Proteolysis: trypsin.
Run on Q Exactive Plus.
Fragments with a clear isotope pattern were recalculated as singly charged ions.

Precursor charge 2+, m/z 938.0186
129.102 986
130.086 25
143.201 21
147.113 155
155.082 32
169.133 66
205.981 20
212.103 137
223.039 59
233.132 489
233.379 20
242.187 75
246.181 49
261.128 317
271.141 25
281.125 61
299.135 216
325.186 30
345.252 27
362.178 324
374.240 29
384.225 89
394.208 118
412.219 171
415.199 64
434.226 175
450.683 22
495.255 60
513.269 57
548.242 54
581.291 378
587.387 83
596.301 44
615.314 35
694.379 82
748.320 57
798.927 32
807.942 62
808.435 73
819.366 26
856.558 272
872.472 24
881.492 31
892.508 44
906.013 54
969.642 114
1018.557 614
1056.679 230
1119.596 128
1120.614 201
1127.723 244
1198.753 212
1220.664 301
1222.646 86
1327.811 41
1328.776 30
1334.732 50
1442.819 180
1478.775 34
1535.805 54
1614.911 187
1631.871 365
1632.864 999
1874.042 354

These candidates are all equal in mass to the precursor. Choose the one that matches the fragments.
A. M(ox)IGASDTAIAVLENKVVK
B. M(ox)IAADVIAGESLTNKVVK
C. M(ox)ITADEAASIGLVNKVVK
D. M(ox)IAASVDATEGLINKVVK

M(ox)ITADEAASIGLVNKVVK, listed as C. b and y ion matches: 7 for A, 7 for B, 18 for C and 7 for D.

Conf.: almost certain
Fragment assignments: 129.102 -> y_1-H2O | 130.086 -> y_1-NH3 | 147.113 -> y_1 | 233.132 -> a_2 | 246.181 -> y_2 | 261.128 -> b_2 | 345.252 -> y_3 | 362.178 -> b_3 | 384.225 -> internal GLVN | 415.199 -> b_4-H2O | 548.242 -> b_5 | 587.387 -> y_5 | 748.320 -> b_7 | 807.942 -> y_16++ | 819.366 -> b_8 | 856.558 -> y_8 | 906.013 -> p-CH4SO++ | 969.642 -> y_9 | 1056.679 -> y_10 | 1127.723 -> y_11 | 1198.753 -> y_12 | 1327.811 -> y_13 | 1442.819 -> y_14 | 1614.911 -> y_16